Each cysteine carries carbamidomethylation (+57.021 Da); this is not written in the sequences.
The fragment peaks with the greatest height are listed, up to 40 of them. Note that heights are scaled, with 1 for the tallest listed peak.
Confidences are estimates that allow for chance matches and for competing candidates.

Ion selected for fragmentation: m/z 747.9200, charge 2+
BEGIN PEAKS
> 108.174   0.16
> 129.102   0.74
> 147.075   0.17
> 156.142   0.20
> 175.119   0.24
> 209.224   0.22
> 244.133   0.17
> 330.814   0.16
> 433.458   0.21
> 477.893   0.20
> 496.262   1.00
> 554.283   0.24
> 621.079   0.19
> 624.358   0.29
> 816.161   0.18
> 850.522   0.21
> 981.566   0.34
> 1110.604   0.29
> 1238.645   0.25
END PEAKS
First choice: AGKQEMLLKPHSR (0.90)
Mods: none
Formula: C64H111N21O18S
Calculated mass: 1493.8137 Da
Mass error: +7.9 ppm
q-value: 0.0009
Protein: Glycerate kinase (GLYCTK, Q8IVS8)
Position in protein: 123-135
Species: Homo sapiens
Order not fixed by the main ion series: A1-K3, P10-S12
Fragment assignments: 175.119 y1 | 496.262 y4 | 624.358 y5 | 850.522 y7 | 981.566 y8 | 1110.604 y9 | 1238.645 y10

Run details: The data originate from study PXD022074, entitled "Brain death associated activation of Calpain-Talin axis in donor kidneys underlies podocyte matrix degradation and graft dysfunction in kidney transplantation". The sample comes from Homo sapiens. The study asks whether proteolytic degradation of podocyte cytoskeletal proteins in kidneys donated after brain death relates to post-transplant graft dysfunction. Pooled donor kidney biopsies from suboptimal and good outcome groups were separated by SDS-PAGE, and gel lanes were cut into slices for protein topography and migration analysis (PROTOMAP). Each pool was run in two aliquot lanes. Sample conditions: run type: fraction series; material: kidney cortex biopsy, pooled; fraction: gel slice 13. The peptides result from digestion with trypsin. The experiment used Q Exactive HF as its mass spectrometer.